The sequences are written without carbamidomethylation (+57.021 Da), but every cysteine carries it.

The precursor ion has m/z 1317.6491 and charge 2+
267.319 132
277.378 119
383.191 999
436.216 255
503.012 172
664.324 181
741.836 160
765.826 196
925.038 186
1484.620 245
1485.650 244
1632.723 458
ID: (pyro)-QGLPGLDLIIFPEYSTHGIM(ox)YDR - tentative
Observed mass: 2633.284 Da
What each peak is: 1484.620 [y12], 436.216 [b5], 664.324 [b7], 383.191 [internal PGLD]

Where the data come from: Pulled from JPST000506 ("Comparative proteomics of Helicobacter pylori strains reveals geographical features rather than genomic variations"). Conditions of this sample: organism: Helicobacter pylori. Protein digestion was performed with trypsin.